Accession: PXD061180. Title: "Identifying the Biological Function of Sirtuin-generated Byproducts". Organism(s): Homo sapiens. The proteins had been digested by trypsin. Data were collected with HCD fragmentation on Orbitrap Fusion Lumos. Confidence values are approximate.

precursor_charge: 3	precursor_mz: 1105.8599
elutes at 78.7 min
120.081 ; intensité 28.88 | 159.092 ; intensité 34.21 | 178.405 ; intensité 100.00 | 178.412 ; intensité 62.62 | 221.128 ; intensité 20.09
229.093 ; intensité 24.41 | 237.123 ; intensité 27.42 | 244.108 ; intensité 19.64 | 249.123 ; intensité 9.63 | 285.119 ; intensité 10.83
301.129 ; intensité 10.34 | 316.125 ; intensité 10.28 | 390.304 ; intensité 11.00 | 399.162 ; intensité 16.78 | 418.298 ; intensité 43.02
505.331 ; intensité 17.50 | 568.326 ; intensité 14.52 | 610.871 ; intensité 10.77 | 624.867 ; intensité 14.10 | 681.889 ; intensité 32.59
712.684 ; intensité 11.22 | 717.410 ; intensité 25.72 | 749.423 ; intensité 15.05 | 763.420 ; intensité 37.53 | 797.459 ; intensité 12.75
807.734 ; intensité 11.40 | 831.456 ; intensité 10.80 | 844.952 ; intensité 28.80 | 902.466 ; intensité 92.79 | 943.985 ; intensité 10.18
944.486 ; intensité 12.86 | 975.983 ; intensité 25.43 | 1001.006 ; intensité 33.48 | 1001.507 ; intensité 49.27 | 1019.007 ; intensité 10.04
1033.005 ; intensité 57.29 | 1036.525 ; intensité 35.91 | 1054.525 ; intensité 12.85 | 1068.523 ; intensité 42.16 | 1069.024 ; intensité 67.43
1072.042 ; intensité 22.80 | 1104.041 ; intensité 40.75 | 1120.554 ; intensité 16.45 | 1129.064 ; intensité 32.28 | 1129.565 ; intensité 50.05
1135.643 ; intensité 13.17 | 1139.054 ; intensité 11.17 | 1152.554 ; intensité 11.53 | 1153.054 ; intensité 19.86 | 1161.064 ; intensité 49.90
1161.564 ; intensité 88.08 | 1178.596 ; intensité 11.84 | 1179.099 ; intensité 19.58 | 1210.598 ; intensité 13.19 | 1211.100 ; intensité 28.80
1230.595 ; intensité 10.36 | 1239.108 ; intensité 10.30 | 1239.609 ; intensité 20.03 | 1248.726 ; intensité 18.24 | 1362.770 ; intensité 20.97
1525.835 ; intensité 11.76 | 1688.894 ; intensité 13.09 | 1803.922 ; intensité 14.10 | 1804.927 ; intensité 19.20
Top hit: (tmtpro)-ISPDRVYINYYDM(ox)NAANVGWNNSTFA
Reliability: 99%
Calculated monoisotopic mass: 3314.5627 Da
Precursor error: -1.5 ppm
Intensity explained: 65%
Cleavages seen: 17 of 25
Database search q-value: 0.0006
Source protein: Macrophage migration inhibitory factor (MIF, P14174)
Protein's organism: Homo sapiens
Stretches of unproven order: P3-D4, R5-Y7, W20-T24, F25-A26
Fragment matches:
y2: 237.123
b1: 418.298
b2: 505.331
b4: 717.410
b7: 1135.643
b7^2+: 568.326
b8: 1248.726
b8^2+: 624.867
b9: 1362.770
b9^2+: 681.889
b10: 1525.835
b10^2+: 763.420
b11: 1688.894
b11^2+: 844.952
b12: 1803.922
b12^2+: 902.466
b13^2+: 975.983
b14^2+: 1033.005
b15^2+: 1068.523
b16^2+: 1104.041
b17^2+: 1161.064
b18^2+: 1210.598
b19^2+: 1239.108
b17-NH3^2+: 1152.554
b19-NH3^2+: 1230.595
a1: 390.304
internal TF-CO: 221.128
internal NN: 229.093
internal GW: 244.108
internal TF: 249.123
internal WN: 301.129
internal NNS: 316.125
imm(F): 120.081
imm(W): 159.092
b15^2+ 13C: 1069.024
b17-NH3^2+ 13C: 1153.054
b17^2+ 13C: 1161.564
b18^2+ 13C: 1211.100
b19^2+ 13C: 1239.609
b12 13C: 1804.927